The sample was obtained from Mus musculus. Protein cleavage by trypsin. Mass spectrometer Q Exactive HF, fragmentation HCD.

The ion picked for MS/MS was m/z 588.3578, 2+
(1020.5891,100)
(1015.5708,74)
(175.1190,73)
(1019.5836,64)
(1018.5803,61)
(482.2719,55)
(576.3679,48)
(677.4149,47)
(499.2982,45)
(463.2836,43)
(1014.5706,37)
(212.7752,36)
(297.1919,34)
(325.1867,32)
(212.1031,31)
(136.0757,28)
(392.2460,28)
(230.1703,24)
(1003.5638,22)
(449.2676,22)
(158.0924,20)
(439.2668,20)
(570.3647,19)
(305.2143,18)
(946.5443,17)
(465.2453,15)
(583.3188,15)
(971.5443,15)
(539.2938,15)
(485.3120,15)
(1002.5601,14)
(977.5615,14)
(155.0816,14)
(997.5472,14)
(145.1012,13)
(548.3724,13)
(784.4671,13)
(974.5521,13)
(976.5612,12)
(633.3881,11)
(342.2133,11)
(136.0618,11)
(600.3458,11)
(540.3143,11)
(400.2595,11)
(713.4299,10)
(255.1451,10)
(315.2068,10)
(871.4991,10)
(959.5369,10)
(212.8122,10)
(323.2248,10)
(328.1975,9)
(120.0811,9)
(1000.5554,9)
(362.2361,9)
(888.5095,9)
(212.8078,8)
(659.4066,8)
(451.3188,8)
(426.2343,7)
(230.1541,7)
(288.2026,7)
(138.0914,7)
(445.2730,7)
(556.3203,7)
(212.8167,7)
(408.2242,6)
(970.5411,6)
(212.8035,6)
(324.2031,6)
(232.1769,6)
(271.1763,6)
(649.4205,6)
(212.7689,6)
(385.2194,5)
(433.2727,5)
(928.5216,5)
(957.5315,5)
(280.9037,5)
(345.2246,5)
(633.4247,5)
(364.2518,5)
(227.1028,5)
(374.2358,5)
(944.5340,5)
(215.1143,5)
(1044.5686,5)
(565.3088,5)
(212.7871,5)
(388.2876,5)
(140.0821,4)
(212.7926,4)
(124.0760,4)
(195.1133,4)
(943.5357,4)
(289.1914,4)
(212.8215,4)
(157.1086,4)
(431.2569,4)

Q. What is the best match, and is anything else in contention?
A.
  (+304.21)-SAITPGGLR	99%

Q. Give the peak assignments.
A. 157.1086 = y1-H2O, 158.0924 = y1-NH3, 175.1190 = y1, 212.1031 = internal PGG, 271.1763 = y2-NH3, 288.2026 = y2, 305.2143 = tag ion, 325.1867 = internal PGGL, 328.1975 = y3-NH3, 345.2246 = y3, 364.2518 = a1, 385.2194 = y4-NH3, 392.2460 = b1, 445.2730 = b2-H2O, 463.2836 = b2, 482.2719 = y5-NH3, 499.2982 = y5, 548.3724 = a3, 576.3679 = b3, 583.3188 = y6-NH3, 600.3458 = y6, 649.4205 = a4, 659.4066 = b4-H2O, 677.4149 = b4, 713.4299 = y7, 784.4671 = y8, 888.5095 = b7

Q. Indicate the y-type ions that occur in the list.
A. y1, y2, y3, y5, y6, y7 and y8.

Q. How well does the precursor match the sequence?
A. Expected m/z 588.3570; deviation +1.3 ppm.